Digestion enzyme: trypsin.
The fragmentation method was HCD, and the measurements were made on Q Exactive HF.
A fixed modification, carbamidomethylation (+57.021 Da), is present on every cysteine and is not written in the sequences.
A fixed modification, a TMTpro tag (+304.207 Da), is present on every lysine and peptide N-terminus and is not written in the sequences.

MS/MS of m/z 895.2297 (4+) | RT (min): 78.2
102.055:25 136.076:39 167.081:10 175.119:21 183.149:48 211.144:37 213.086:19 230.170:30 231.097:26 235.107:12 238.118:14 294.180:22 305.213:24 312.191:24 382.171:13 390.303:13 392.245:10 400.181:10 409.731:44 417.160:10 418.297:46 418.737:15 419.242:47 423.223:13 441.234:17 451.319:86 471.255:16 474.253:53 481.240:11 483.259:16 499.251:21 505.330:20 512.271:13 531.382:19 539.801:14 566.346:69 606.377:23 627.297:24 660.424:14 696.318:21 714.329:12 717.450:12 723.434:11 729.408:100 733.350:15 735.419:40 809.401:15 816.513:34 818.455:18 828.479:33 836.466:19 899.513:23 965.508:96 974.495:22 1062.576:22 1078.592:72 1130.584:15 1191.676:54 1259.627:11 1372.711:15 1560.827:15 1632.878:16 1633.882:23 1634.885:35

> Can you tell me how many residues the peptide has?
28 residues in total.

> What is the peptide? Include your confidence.
SLTETELLPITEADSIPSASGVYAVYDK (confidence 99%)

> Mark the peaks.
E immonium = 102.055; Y immonium = 136.076; internal LP-CO = 183.149; internal LP = 211.144; internal TE-H2O = 213.086; internal TE = 231.097; internal YA = 235.107; internal PIT-H2O = 294.180; cleaved tag = 305.213; internal PIT = 312.191; b1 = 392.245; internal PSASG = 400.181; internal TEAD = 417.160; internal PITE = 441.234; y1 = 451.319; internal PSASGV = 499.251; b2 = 505.330; internal PITEA = 512.271; y2 = 566.346; b3 = 606.377; internal PITEAD = 627.297; y3 = 729.408; b4 = 735.419; b5-H2O = 818.455; y4 = 828.479; b5 = 836.466; y5 = 899.513; b6 = 965.508; y6 = 1062.576; b7 = 1078.592; b8 = 1191.676; y12 = 1560.827

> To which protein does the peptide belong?
Bifunctional monothiol glutaredoxin-S16, chloroplastic (GRXS16, Q8H7F6), residues 68 to 95 (other genes whose proteins hold it: 1).

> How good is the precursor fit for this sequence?
The theoretical m/z is 895.2310, which gives an error of -1.4 ppm.

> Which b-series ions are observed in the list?
b1, b2, b3, b4, b5, b6, b7 and b8.